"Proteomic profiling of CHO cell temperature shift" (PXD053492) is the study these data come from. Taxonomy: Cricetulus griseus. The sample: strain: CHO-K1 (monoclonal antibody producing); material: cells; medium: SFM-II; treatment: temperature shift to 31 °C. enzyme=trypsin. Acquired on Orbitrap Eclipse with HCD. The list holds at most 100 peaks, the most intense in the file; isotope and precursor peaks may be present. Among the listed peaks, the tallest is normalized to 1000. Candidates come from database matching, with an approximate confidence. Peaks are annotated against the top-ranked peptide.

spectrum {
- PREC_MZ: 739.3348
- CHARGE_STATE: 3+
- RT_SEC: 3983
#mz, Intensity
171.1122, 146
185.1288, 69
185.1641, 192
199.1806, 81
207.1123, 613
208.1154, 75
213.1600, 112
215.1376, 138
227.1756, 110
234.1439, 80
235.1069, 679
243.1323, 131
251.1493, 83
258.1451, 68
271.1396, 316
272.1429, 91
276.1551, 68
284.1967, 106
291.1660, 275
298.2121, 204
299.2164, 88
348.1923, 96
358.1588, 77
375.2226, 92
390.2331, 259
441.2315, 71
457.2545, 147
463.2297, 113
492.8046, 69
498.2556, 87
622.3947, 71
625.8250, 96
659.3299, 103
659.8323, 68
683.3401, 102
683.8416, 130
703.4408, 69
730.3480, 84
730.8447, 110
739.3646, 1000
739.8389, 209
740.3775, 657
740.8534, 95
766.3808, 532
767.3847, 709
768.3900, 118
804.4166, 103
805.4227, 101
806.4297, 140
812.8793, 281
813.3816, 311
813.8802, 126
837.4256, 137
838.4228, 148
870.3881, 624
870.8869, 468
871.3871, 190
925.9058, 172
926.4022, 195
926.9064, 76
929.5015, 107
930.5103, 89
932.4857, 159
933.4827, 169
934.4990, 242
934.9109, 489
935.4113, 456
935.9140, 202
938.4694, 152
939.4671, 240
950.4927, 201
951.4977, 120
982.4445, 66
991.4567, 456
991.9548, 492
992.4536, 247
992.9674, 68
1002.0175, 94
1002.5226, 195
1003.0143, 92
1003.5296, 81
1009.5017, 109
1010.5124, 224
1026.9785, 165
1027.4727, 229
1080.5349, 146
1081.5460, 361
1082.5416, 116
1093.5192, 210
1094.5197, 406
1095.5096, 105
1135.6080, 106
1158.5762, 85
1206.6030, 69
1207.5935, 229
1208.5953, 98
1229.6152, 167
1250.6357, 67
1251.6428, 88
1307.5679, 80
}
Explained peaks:
m/z 234.1439: y2
m/z 291.1660: y3
m/z 390.2331: y4
m/z 703.4408: y7
m/z 950.4927: y9
m/z 1135.6080: y11
m/z 1250.6357: y12
m/z 625.8250: y12++
m/z 683.3401: y13++
m/z 812.8793: y16++
m/z 870.3881: y17++
m/z 934.9109: y18++
m/z 991.4567: y19++
m/z 1026.9785: y20++
m/z 235.1069: b2
m/z 348.1923: b3
m/z 932.4857: y9-H2O
m/z 933.4827: y9-NH3
m/z 925.9058: y18-H2O++
m/z 982.4445: y19-H2O++
m/z 207.1123: a2
m/z 358.1588: internal-LED
m/z 208.1154: a2 iso1
m/z 683.8416: y13++ iso1
m/z 813.3816: y16++ iso1
m/z 813.8802: y16++ iso2
m/z 870.8869: y17++ iso1
m/z 871.3871: y17++ iso2
m/z 926.4022: y18-H2O++ iso1
m/z 926.9064: y18-H2O++ iso2
m/z 935.4113: y18++ iso1
m/z 935.9140: y18++ iso2
m/z 951.4977: y9 iso1
m/z 991.9548: y19++ iso1
m/z 992.4536: y19++ iso2
m/z 1027.4727: y20++ iso1
m/z 1251.6428: y12 iso1
Interpretation: YALEDGSDDDGKSC[Carbamidomethyl]SLIVGSK
Certainty: 0.99
Runners-up: nothing close
Matched intensity: 45% | Backbone bonds with an ion: 13 of 20 | Source protein: Tubulin-specific chaperone E (Tbce, A0A8C2MZP0) | Protein positions: 89-109 | Protein's organism: Cricetulus griseus | Precursor neutral mass: 2214.983 Da | Residues whose order the peaks leave open: G6-D8, G11-K12, S13-C14, S15-I17, S20-K21
Apparently also in the isolation window: LLAVAATAPPDAPNR, charge 2, m/z 738.91; its peaks: b2 227.1756, b3 298.2121, y4 457.2545, y7 766.3808, y8 837.4256, y9 938.4694, y10 1009.5017